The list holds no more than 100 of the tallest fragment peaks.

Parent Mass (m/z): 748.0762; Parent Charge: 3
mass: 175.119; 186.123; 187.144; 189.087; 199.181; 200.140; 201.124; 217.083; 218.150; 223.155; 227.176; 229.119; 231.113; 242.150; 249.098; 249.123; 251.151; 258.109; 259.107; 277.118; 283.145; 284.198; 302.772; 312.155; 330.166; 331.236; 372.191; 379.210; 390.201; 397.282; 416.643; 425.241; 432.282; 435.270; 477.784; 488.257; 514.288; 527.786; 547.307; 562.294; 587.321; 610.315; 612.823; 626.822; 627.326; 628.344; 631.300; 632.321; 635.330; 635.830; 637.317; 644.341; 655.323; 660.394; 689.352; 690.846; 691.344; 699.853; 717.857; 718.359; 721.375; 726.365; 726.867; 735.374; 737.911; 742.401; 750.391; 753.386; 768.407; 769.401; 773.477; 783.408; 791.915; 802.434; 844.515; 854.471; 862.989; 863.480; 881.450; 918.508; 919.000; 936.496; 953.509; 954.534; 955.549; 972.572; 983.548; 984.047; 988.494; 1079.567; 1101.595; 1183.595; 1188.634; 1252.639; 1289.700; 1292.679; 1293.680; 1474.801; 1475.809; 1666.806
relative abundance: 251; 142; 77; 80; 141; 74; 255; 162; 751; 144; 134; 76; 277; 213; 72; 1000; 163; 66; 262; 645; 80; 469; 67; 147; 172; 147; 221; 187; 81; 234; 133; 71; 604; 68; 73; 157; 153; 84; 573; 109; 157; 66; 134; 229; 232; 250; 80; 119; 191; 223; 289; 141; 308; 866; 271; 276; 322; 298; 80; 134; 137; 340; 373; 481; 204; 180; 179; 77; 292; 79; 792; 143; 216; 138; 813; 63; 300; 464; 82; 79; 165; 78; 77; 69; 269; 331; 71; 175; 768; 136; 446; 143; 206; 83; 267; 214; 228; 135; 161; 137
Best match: EFLQHIK(cam)TSEQALLDTIAK [very likely]
Chemical formula: C100H164N26O32
Matched intensity: 70%
Source protein: ATP synthase subunit alpha, mitochondrial (blw, P35381)
Protein positions: 509-527
Species: Drosophila melanogaster
Neutral mass: 2241.207 Da
Annotation: a2 = 249.123, y6 = 660.394, y8 = 844.515, y7 = 773.477, y2 = 218.150, b2 = 277.118, y4 = 432.282, y5 = 547.307, b12²⁺ = 735.374, y10 = 1101.595, b12-NH3²⁺ = 726.867, b12-H2O²⁺ = 726.365, y9 = 972.572, b11-NH3²⁺ = 691.344, b5 = 655.323, y15²⁺ = 862.989, b11²⁺ = 699.853, b6 = 768.407, b5-H2O = 637.317, b11-H2O²⁺ = 690.846, y9-NH3 = 955.549, y12 = 1289.700, b2-H2O = 259.107, y2-NH3 = 201.124, a5 = 627.326, b10-H2O²⁺ = 626.822, b10²⁺ = 635.830, b3-H2O = 372.191, b13²⁺ = 791.915, LQ internal = 242.150, y11 = 1188.634, y13²⁺ = 737.911, LQH internal = 379.210, p-NH3³⁺ = 742.401, b6-H2O = 750.391, LDT internal = 330.166, HI internal = 251.151, SE internal = 217.083, y13 13C = 1475.809, LDT-H2O internal = 312.155, y3 = 331.236, HI-CO internal = 223.155, b13-NH3²⁺ = 783.408, LL-CO internal = 199.181, y13 = 1474.801, LL internal = 227.176, b9-H2O²⁺ = 562.294, b8²⁺ = 527.786, b10-H2O = 1252.639, b3 = 390.201, TS internal = 189.087, y16-NH3²⁺ = 918.508, b7-NH3 = 936.496, b7 = 953.509, LD internal = 229.119, y2-H2O = 200.140, y9-H2O²⁺ = 477.784, y17²⁺ = 983.548, EQ internal = 258.109, y15-NH3²⁺ = 854.471

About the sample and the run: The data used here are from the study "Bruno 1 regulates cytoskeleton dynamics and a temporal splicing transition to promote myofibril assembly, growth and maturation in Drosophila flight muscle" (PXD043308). The analysed material came from Drosophila melanogaster. Recorded for this sample: material: flight muscle. Proteins were digested with trypsin. Recorded with HCD fragmentation (instrument: Q Exactive HF).